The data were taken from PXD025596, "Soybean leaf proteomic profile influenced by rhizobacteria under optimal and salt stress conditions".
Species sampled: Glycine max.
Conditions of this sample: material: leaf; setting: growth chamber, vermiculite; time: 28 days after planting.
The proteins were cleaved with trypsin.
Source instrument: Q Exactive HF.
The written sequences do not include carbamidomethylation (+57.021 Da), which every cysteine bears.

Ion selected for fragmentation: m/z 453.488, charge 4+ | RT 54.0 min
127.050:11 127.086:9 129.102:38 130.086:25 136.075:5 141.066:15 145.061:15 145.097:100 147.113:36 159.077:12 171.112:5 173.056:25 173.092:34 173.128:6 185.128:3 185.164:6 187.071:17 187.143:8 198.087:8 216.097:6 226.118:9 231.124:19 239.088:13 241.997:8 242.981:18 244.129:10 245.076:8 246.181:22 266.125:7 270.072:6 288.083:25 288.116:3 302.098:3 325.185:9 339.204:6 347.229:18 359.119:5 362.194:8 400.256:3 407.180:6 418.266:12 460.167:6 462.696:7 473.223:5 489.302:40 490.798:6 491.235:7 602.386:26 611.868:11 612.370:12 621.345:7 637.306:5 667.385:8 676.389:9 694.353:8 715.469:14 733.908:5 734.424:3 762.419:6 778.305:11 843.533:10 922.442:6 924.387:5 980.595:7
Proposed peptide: TADGDEGGKHQLIAATVK (confidence 0.99)
Mods: none
Elemental formula: C76H127N23O28
Calculated monoisotopic mass: 1809.9221 Da
Explained intensity: 71%
Cleavages seen: 14 of 17
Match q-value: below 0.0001
Source protein: 23 kDa subunit of oxygen evolving system of photosystem II (LOC100802315, I1KXW9)
Residues the ladder does not order: T1-A2, G7-K9
Assigned peaks: 129.102 (y1-H2O); 130.086 (y1-NH3); 145.061 (int DG-CO); 145.097 (a2); 147.113 (y1); 159.077 (int AD-CO); 173.056 (int DG); 173.092 (b2); 185.128 (int IA); 187.071 (int AD); 226.118 (int AAT-H2O); 244.129 (int AAT); 245.076 (int DE); 246.181 (y2); 266.125 (int HQ); 288.083 (int DGD); 288.116 (b3); 302.098 (int GDE); 347.229 (y3); 359.119 (int ADGD); 400.256 (y4-H2O); 418.266 (y4); 460.167 (b5); 489.302 (y5); 490.798 (y9++); 602.386 (y6); 611.868 (y12++); 612.370 (y12++ M+1); 667.385 (y13-H2O++); 676.389 (y13++); 715.469 (y7); 733.908 (y14++); 762.419 (y15++); 843.533 (y8); 980.595 (y9)